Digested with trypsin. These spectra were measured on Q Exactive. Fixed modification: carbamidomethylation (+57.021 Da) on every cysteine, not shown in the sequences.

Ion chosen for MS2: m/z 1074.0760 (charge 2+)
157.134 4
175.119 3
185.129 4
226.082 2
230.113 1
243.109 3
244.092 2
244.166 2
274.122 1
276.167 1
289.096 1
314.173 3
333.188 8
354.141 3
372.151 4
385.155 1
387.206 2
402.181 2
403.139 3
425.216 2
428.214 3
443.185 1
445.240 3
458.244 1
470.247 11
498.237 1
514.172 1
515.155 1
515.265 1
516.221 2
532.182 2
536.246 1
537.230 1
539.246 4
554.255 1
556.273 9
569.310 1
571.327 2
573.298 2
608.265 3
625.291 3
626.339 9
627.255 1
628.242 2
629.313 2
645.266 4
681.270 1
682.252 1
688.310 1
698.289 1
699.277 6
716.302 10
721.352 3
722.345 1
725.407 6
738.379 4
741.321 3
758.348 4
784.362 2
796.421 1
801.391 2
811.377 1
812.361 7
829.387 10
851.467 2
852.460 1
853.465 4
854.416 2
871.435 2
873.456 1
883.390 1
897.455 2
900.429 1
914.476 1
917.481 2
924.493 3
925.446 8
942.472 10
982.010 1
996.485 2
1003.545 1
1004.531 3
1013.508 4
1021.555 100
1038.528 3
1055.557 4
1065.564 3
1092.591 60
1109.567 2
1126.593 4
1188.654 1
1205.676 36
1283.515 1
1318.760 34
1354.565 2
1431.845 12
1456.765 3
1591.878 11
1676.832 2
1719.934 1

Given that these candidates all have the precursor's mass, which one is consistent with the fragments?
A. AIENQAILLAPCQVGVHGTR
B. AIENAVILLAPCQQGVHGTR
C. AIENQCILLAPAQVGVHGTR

AIENQCILLAPAQVGVHGTR (C). The b and y ion matches total 19 for A, 13 for B and 26 for C.

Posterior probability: 0.99
Interpreted peaks: a2+ at 157.134, y1+ at 175.119, b2+ at 185.129, int. EN-H2O at 226.082, int. NQ at 243.109, int. EN at 244.092, int. CI at 274.122, y2+ at 276.167, int. QC at 289.096, b3+ at 314.173, y3+ at 333.188, int. ENQ-H2O at 354.141, int. ENQ at 372.151, int. CIL at 387.206, int. QCI at 402.181, int. NQC at 403.139, b4+ at 428.214, y4+ at 470.247, int. QCIL at 515.265, int. NQCI at 516.221, int. ENQC at 532.182, b5-NH3+ at 539.246, b5+ at 556.273, y5+ at 569.310, y6+ at 626.339, a6+ at 688.310, b6-H2O+ at 698.289, b6-NH3+ at 699.277, b6+ at 716.302, y7+ at 725.407, a7+ at 801.391, b7-H2O+ at 811.377, b7-NH3+ at 812.361, b7+ at 829.387, y16-H2O++ at 851.467, y8+ at 853.465, a8+ at 914.476, y9+ at 924.493, b8-NH3+ at 925.446, b8+ at 942.472, y18++ at 982.010, y10-H2O+ at 1003.545, y10-NH3+ at 1004.531, y10+ at 1021.555, b9+ at 1055.557, precursor-NH3++ at 1065.564, y11+ at 1092.591, b10-NH3+ at 1109.567, b10+ at 1126.593, y12-NH3+ at 1188.654, y12+ at 1205.676, y13+ at 1318.760, y14+ at 1431.845, y15+ at 1591.878, y16+ at 1719.934